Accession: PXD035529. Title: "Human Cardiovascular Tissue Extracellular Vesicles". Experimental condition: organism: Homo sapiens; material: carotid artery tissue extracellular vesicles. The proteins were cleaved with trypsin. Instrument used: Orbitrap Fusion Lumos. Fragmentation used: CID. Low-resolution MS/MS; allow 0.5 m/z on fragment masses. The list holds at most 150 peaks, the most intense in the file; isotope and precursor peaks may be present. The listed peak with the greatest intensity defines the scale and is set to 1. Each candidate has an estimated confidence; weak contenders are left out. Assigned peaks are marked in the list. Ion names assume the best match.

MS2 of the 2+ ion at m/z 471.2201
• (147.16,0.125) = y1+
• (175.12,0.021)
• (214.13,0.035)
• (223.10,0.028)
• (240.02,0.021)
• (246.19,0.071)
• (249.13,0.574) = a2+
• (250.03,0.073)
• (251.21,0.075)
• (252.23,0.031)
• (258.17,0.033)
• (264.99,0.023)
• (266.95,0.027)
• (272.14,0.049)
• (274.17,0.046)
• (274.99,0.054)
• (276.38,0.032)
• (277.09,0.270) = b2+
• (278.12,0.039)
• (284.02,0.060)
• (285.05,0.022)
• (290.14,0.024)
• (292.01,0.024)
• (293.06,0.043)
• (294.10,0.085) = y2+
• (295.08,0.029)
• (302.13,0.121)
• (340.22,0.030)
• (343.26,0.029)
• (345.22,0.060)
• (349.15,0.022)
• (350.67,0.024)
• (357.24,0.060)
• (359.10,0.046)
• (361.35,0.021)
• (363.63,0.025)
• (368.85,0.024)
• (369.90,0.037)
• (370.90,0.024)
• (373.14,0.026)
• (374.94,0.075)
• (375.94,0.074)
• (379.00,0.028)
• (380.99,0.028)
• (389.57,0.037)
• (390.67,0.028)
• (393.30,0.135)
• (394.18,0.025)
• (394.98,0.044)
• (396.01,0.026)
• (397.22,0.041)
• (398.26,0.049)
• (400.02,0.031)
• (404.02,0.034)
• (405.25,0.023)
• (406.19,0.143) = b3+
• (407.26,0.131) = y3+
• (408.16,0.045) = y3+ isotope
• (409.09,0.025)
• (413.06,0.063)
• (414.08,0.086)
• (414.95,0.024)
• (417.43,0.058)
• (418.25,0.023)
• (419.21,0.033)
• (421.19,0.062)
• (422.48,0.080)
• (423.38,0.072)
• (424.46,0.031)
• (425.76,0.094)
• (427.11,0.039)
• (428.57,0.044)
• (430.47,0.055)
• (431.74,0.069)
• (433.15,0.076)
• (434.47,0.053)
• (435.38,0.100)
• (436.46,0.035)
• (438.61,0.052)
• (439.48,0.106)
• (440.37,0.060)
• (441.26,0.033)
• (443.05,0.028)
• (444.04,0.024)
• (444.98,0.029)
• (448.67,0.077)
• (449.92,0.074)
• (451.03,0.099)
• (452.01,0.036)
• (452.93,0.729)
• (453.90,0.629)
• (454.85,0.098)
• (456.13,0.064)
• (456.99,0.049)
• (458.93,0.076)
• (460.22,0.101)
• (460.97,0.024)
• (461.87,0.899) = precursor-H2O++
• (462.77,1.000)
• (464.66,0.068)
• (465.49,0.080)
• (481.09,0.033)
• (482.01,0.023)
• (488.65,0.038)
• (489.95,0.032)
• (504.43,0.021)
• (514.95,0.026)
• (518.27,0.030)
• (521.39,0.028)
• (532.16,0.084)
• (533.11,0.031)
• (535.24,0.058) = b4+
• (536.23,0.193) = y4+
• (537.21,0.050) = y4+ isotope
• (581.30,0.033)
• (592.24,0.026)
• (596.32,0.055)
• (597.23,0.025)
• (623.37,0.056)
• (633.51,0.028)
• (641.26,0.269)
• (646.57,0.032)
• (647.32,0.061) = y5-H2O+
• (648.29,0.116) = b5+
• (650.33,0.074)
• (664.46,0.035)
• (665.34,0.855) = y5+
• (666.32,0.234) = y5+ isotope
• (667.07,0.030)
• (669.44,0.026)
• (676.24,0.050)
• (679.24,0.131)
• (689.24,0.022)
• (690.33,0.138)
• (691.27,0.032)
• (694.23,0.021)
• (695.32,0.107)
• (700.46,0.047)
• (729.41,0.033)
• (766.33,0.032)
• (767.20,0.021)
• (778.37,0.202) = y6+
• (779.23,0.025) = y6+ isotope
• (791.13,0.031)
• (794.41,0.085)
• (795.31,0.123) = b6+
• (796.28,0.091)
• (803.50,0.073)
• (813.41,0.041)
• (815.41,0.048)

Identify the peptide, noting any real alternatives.
M(diox)LEEIM(ox)K - 0.90

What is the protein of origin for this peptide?
Fibrinogen gamma chain (FGG, P02679, Homo sapiens), residues 115 to 121.

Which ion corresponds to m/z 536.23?
The peak at m/z 536.23 is assigned to y4+, which represents the last 4 residues (EIMK), charge 1+.

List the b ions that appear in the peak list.
b2, b3, b4, b5 and b6.